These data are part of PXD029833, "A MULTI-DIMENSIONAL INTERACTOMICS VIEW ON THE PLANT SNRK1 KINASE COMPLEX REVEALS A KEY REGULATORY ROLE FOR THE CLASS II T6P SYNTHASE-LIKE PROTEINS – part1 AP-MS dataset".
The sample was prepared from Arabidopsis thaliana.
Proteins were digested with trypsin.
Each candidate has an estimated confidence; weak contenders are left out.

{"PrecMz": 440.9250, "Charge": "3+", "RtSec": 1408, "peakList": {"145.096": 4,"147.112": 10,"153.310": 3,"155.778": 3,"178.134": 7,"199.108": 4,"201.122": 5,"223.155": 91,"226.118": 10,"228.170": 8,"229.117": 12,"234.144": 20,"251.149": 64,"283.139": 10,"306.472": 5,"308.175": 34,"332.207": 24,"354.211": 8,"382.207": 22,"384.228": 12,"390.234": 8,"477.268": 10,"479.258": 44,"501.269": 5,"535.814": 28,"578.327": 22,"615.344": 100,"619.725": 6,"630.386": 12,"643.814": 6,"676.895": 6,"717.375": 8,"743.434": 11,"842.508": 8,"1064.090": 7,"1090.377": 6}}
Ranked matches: {"HIVEVKPQGVSK": 0.99}
Molecular formula: C59H101N17O17 | Calculated mass: 1319.7561 Da | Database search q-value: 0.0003 | Termini: one end was not made by the enzyme | Stretches of unproven order: H1-I2, V3-E4, P7-Q8, G9-V10
Annotated peaks: 147.112 y1; 201.122 int VE-CO; 223.155 a2; 226.118 int PQ; 228.170 int VK; 229.117 int VE; 234.144 y2; 251.149 b2; 283.139 int PQG; 308.175 y6(2+); 332.207 b3-H2O; 354.211 int KPQ; 382.207 int PQGV; 390.234 y4; 477.268 y9-H2O(2+); 479.258 b4; 501.269 y5-NH3; 535.814 y10(2+); 578.327 b5; 615.344 y6; 743.434 y7; 842.508 y8